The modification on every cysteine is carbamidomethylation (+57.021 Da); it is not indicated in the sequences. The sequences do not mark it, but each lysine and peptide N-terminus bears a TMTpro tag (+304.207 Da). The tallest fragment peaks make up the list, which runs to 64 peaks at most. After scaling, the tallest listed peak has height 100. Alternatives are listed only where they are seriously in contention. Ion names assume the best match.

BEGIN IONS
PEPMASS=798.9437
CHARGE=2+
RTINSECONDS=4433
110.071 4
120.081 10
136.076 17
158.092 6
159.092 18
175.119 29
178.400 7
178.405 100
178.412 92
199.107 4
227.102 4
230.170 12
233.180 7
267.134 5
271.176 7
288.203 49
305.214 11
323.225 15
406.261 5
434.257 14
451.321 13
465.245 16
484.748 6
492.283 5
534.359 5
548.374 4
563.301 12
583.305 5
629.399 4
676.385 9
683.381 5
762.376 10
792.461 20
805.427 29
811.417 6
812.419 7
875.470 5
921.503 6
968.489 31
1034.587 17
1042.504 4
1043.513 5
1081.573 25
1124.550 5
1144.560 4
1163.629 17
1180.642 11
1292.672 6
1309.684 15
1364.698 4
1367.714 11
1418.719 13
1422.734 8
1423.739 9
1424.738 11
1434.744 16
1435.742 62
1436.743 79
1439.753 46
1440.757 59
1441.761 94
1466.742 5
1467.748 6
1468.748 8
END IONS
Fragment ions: [(136.076, "Y immonium"), (158.092, "y1-NH3"), (175.119, "y1"), (271.176, "y2-NH3"), (288.203, "y2"), (305.214, "intact tag"), (406.261, "a1"), (434.257, "b1"), (563.301, "b2"), (629.399, "y5"), (676.385, "b3"), (792.461, "y6"), (805.427, "b4"), (921.503, "y7"), (968.489, "b5"), (1034.587, "y8"), (1081.573, "b6"), (1163.629, "y9"), (1180.642, "b7"), (1309.684, "b8")]
Peptide call: EEIEYLVELR (high)
Mods: only the fixed ones
Calculated mass: 1595.8731 Da
Error: -0.2 ppm
Backbone bonds with an ion: 9 of 9
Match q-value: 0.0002
Source protein: Sorting nexin-30 (SNX30, Q5VWJ9)
Position in protein: 269-278
Precursor neutral mass: 1595.873 Da
Order not shown by the fragments: none

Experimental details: organism=Homo sapiens. Experimental condition: strain: HCT116; material: cell lysate; extract: soluble fraction after 48-58 °C heat gradient; multiplexed treatments: water control, O-acetyl-ADP-ribose, ADP-ribose, nicotinamide, NAD, AMP (1 mM each). The proteins were cleaved with trypsin. Data were collected with HCD fragmentation on Orbitrap Fusion Lumos.